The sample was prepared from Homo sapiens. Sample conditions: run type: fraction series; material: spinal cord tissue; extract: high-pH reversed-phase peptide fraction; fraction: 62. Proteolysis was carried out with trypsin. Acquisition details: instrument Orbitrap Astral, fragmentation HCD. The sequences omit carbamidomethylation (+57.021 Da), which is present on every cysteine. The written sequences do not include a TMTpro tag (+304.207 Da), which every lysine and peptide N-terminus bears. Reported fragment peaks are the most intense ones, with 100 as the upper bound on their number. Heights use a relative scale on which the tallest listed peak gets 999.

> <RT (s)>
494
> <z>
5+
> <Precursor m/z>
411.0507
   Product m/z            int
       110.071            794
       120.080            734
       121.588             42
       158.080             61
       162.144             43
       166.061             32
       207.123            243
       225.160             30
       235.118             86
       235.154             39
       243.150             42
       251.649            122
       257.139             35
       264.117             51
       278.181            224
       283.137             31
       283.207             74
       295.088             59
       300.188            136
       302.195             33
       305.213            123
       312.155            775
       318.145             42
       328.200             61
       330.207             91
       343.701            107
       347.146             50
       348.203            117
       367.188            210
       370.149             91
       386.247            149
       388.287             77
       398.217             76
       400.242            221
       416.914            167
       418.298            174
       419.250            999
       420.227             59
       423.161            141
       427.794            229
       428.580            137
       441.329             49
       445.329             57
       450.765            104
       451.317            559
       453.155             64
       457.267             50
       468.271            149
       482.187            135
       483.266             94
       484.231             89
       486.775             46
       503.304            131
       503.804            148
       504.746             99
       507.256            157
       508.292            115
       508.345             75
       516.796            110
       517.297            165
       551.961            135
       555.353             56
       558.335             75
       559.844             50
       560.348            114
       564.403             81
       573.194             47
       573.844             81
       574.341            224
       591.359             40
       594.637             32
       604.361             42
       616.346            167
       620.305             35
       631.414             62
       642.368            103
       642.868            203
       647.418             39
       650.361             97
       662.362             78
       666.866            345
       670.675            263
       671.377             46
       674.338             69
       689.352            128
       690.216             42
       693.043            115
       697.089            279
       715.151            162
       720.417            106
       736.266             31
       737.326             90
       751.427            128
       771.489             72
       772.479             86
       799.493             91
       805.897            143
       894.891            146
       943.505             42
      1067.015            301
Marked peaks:
451.317 → y1 +K
564.403 → y2 +L
418.298 → b1 +L
555.353 → b2 +H
278.181 → b2(2+)
343.701 → b3(2+) +M
400.242 → b4(2+) +L
517.297 → b6(2+) +PH
573.844 → b7(2+) +L
642.368 → b8(2+) +H
428.580 → b8(3+)
508.292 → b6-18(2+)
348.203 → internal LPH
398.217 → internal LHF
689.352 → internal PHLHFG
110.071 → immonium H
120.080 → immonium F
305.213 → intact tag
Leading candidate: LHMLPHLHFGLK
ID confidence: very strong, 99%
Other candidates: nothing close
Formula: C85[13C]14H157N21[15N]4O19S | Bond coverage: 9 of 11 | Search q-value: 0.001 | Protein: Lysine--tRNA ligase (KARS1, Q15046) | Protein's organism: Homo sapiens | Measured neutral mass: 2050.217 Da | Cleavage: one end was not made by the enzyme | Residues whose order the peaks leave open: P5-H6, F9-G10